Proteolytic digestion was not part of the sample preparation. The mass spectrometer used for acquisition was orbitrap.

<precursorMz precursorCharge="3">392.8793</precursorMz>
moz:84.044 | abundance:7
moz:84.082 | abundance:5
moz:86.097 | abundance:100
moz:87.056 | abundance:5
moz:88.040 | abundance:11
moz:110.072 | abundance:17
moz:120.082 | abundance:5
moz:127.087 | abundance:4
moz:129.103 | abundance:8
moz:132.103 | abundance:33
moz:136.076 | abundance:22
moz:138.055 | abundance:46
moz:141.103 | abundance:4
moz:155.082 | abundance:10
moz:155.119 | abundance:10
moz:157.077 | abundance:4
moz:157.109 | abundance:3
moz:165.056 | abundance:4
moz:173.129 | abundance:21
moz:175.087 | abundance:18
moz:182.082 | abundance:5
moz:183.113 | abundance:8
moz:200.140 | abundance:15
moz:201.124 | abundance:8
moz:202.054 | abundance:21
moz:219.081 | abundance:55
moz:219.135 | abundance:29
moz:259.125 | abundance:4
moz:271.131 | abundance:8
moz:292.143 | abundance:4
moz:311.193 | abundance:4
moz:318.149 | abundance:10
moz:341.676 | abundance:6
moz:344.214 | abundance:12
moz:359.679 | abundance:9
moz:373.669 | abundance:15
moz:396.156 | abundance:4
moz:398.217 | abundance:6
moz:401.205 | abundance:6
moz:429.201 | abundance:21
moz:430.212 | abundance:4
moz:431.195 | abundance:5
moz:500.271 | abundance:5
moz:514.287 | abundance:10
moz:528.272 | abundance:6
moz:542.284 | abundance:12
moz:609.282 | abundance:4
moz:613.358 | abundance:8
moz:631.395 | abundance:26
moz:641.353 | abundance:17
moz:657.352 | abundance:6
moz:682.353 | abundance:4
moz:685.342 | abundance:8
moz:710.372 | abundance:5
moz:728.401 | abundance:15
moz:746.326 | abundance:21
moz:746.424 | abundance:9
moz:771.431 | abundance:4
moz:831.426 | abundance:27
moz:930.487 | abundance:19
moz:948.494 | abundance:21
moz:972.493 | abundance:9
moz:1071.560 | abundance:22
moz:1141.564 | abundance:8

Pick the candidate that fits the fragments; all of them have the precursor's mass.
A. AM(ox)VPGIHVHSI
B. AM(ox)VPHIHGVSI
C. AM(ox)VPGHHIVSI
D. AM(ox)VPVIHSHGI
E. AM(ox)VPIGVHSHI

Pick C, AM(ox)VPGHHIVSI. How many b and y ions does each candidate match? 4 for A, 5 for B, 7 for C, 3 for D and 3 for E.

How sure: 99%
Matched peaks:
- 132.103: y1
- 219.135: y2
- 219.081: b2
- 318.149: b3
- 609.282: b6
- 373.669: b7(2+)
- 430.212: b8(2+)
- 201.124: y2-H2O
- 155.082: b2-CH4SO
- 292.143: int. PGH
- 429.201: int. PGHH
- 542.284: int. PGHHI
- 641.353: int. PGHHIV
- 86.097: immonium L/I
- 110.072: immonium H